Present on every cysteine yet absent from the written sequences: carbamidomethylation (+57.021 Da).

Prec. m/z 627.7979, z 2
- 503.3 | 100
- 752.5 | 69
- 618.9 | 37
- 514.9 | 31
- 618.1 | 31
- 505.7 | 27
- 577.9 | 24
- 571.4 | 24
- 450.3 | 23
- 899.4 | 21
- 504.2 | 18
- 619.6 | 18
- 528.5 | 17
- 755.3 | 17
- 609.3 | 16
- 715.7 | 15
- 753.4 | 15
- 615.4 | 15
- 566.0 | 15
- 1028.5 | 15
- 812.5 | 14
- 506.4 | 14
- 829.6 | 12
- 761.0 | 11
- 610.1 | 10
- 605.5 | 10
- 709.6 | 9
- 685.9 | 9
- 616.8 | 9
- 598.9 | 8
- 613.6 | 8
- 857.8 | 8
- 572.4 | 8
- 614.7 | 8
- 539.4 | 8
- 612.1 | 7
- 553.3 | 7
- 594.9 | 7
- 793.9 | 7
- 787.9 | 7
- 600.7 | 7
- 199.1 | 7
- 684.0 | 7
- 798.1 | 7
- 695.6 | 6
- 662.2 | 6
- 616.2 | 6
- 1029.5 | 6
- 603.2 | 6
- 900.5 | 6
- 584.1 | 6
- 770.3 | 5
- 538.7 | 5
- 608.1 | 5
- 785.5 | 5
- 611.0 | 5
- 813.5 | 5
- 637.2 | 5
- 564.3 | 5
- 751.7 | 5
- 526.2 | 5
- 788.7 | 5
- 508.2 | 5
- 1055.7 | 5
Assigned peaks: 503.3: y4 | 618.1: y5 +D | 755.3: y6 +H | 812.5: y7 +G | 899.4: y8 +S | 450.3: y8²⁺ | 1028.5: y9 +E | 514.9: y9²⁺ | 571.4: y10²⁺ +L | 637.2: b6 | 752.5: b7 +D | 199.1: a2 | 618.9: p-H2O²⁺ | 504.2: y4 iso1 | 753.4: b7 iso1 | 813.5: y7 iso1 | 900.5: y8 iso1 | 1029.5: y9 iso1
Match: LLESGHDPCAR
Posterior probability: 99%
Formula: C51H83N17O18S | Precursor mass error: -0.8 ppm | Share of listed intensity explained: 51% | Cleavages seen: 7 of 10 | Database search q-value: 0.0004 | Precursor neutral mass: 1253.581 Da | Order not shown by the fragments: P8-R11

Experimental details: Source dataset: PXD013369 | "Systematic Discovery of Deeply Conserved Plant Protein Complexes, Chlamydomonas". Taxonomy: Chlamydomonas reinhardtii. Sample conditions: run type: fraction series; strain: UTEX 2337 (cell wall-less); material: whole cells; extract: nuclear extract (CelLytic PN kit); method: size exclusion fractionation (BioSep-SEC-s4000), Orbitrap Fusion; fraction: 27. The peptides come from proteins digested with trypsin. The fragment scans are low resolution (about ±0.5 m/z).